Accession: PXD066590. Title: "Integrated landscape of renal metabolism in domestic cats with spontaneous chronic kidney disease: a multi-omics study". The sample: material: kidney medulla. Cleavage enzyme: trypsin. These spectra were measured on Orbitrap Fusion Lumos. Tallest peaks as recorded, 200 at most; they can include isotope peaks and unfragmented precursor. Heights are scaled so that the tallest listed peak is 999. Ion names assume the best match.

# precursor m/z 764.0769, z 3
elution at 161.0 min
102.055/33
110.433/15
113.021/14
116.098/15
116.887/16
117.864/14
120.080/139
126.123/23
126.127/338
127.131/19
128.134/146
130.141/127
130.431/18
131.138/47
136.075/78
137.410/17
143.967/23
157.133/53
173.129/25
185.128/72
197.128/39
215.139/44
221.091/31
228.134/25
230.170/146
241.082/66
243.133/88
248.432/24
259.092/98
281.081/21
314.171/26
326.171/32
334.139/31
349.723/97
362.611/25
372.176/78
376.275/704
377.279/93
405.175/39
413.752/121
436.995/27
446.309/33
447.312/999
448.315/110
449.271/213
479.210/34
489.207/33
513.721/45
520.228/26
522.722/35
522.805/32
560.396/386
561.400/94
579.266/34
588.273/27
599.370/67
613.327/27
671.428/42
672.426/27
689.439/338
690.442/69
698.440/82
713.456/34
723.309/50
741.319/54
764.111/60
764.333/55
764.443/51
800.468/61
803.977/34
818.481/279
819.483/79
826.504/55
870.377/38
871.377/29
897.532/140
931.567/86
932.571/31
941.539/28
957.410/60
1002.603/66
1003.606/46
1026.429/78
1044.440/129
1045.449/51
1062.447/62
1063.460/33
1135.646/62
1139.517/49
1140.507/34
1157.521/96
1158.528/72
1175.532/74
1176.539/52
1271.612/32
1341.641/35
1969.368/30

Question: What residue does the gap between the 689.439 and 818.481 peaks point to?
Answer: The peaks are 129.042 apart, matching glutamate (E) with residue mass 129.043.

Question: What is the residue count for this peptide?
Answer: 20 residues.

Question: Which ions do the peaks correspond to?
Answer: y2 = 447.312, y1 = 376.275, y3 = 560.396, reporter = 126.127, y4 = 689.439, y5 = 818.481, whole tag = 230.170, reporter = 128.134, imm(F) = 120.080, b11-H2O = 1044.440, reporter = 130.141, y2 isotope = 448.315, int(EE) = 259.092, b12-H2O = 1157.521, y3 isotope = 561.400, y1 isotope = 377.279, int(IE) = 243.133, y6 = 931.567, y5 isotope = 819.483, imm(Y) = 136.075, int(IEE) = 372.176, b12 = 1175.532, b12-H2O isotope = 1158.528, int(LA) = 185.128, y4 isotope = 690.442, int(EE-H2O) = 241.082, y7 = 1002.603, b11 = 1062.447, y5-H2O = 800.468, b10-H2O = 957.410, b8 = 741.319, int(LA-CO) = 157.133, b12 isotope = 1176.539, b11-H2O isotope = 1045.449, b8-H2O = 723.309, reporter = 131.138, y7 isotope = 1003.606, int(IE-CO) = 215.139, y4-H2O = 671.428, b9-H2O = 870.377, b14-H2O = 1341.641, b6-H2O = 489.207, b11 isotope = 1063.460, imm(E) = 102.055, b2 = 221.091, y6 isotope = 932.571, b9-H2O isotope = 871.377, y4-H2O isotope = 672.426, int(AIE) = 314.171, reporter = 126.123, reporter = 127.131

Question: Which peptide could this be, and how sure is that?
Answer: {"YGGTGASFFSSILAIEELAK(tmt)": "99%"}